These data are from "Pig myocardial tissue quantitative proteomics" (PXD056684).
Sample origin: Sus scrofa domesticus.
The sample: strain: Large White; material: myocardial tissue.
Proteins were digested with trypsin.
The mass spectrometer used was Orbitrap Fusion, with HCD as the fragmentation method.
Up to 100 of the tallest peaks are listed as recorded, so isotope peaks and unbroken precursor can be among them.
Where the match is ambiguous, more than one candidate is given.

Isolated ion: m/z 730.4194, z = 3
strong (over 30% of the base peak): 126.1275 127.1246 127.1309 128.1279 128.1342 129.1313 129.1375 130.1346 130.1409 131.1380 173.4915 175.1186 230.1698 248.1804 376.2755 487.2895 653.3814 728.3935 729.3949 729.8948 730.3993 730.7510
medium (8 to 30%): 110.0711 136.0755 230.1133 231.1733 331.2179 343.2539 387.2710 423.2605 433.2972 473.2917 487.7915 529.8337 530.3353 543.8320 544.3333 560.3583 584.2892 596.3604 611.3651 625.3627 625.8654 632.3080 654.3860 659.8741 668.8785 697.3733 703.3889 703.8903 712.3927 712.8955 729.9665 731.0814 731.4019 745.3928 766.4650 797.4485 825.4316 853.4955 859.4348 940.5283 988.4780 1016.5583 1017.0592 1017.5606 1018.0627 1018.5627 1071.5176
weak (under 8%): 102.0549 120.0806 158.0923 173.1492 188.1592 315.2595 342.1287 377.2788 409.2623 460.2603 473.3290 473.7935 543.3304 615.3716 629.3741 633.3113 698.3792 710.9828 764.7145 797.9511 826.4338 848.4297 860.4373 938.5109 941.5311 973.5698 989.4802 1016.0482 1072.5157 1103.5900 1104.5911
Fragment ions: 102.0549 = Imm-E; 126.1275 = reporter ion; 127.1246 = reporter ion; 127.1309 = reporter ion; 128.1279 = reporter ion; 128.1342 = reporter ion; 129.1313 = reporter ion; 129.1375 = reporter ion; 130.1346 = reporter ion; 130.1409 = reporter ion; 131.1380 = reporter ion; 136.0755 = Imm-Y; 230.1698 = intact tag; 231.1733 = intact tag iso1; 331.2179 = a1; 376.2755 = y1; 377.2788 = y1 iso1; 423.2605 = b3²⁺; 433.2972 = y2; 487.2895 = b4²⁺; 487.7915 = b4²⁺ iso1; 543.8320 = b5²⁺; 544.3333 = b5²⁺ iso1; 596.3604 = y3; 625.3627 = b6²⁺; 625.8654 = b6²⁺ iso1; 653.3814 = y4; 654.3860 = y4 iso1; 659.8741 = b7-H2O²⁺; 668.8785 = b7²⁺; 703.3889 = b8-H2O²⁺; 703.8903 = b8-H2O²⁺ iso1; 712.3927 = b8²⁺; 712.8955 = b8²⁺ iso1; 728.3935 = y11-H2O²⁺; 766.4650 = y5; 797.4485 = b10²⁺; 797.9511 = b10²⁺ iso1; 853.4955 = y6; 940.5283 = y7; 941.5311 = y7 iso1; 973.5698 = b4; 1103.5900 = y8; 1104.5911 = y8 iso1
Peptide call: (tmt)-EK(tmt)EQIYSSLGYGK(tmt), 99%
Modified residues: a TMT 6/10/11-plex tag on the N-terminus, a TMT 6/10/11-plex tag on K2 and a TMT 6/10/11-plex tag on K13
Molecular formula: C91[13C]12H164N19[15N]3O29
Intensity explained: 61%
Cleavages seen: 10 of 12
Neutral mass: 2188.236 Da
Order not shown by the fragments: E1-E3